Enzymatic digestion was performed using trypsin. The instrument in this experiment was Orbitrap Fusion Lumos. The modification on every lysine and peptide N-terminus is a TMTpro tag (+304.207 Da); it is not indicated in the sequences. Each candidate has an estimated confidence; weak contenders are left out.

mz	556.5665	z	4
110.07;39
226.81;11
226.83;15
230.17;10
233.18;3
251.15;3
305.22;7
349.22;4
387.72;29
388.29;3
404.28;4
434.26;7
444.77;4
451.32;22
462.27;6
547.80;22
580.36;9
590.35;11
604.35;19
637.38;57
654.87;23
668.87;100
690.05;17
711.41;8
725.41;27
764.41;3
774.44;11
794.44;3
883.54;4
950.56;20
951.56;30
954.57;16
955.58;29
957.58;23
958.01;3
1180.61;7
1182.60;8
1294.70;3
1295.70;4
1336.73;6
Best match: VHRPEGNLEIHGEK [99%]
Modified residues: only the fixed ones | Molecular formula: C85[13C]14H161N25[15N]4O28 | Backbone bonds with an ion: 10 of 13 | Stretches of unproven order: H2-R3, P4-E5, G6-N7
Peak labels: 451.32: y1, 580.36: y2, 637.38: y3, 774.44: y4, 387.72: y4^2, 404.28: b1, 349.22: b3^2, 462.27: b5^2, 547.80: b7^2, 604.35: b8^2, 1336.73: b9, 668.87: b9^2, 725.41: b10^2, 251.15: internal IH, 110.07: H immonium, 305.22: intact tag